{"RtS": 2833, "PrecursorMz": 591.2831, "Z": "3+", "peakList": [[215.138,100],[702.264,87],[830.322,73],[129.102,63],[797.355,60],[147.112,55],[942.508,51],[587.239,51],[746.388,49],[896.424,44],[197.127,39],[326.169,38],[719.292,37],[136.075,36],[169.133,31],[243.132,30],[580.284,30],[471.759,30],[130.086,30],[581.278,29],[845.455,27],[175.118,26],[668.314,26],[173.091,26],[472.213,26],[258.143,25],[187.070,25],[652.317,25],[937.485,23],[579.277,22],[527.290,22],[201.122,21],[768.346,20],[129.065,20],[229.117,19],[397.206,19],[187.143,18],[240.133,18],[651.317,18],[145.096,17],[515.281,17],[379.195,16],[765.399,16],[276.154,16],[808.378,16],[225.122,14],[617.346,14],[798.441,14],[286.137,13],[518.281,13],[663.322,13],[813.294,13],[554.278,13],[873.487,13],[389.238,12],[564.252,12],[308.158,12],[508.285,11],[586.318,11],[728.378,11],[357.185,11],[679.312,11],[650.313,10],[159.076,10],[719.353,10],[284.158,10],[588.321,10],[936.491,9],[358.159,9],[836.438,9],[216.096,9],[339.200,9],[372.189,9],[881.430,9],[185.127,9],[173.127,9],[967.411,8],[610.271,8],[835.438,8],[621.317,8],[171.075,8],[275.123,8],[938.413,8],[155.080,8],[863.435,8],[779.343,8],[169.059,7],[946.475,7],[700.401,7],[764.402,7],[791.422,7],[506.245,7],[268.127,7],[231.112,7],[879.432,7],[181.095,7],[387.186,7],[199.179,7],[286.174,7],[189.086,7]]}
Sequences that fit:
* READDDQPVEVELEK (99%)
Modified residues: none | Chemical formula: C73H118N20O31 | Matched intensity: 36% | Backbone bonds with an ion: 12 of 14 | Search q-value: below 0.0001 | Protein match: PHD finger protein 24 (PHF24, A0A671V664) | Protein positions: 125-139 | Organism: Sparus aurata | Observed mass: 1770.827 Da | Stretches of unproven order: R1-A3
Fragment ions:
y1-H2O: 129.102
y1-NH3: 130.086
y1: 147.112
y2-H2O: 258.143
y2: 276.154
internal PVE-H2O: 308.158
internal PVE: 326.169
b3: 357.185
internal EVE: 358.159
y3: 389.238
y8^2: 471.759
b4: 472.213
y4: 518.281
internal PVEVE: 554.278
b5: 587.239
y5: 617.346
b6: 702.264
y6-H2O: 728.378
y6: 746.388
b7-NH3: 813.294
b7: 830.322
y7: 845.455
y8: 942.508

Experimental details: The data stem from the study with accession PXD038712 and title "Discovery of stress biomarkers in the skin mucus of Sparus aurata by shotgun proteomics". The sample analysed here came from Sparus aurata. The sample: material: skin mucus; treatment: hypoxia. The enzyme used for digestion was trypsin. Instrument: Q Exactive.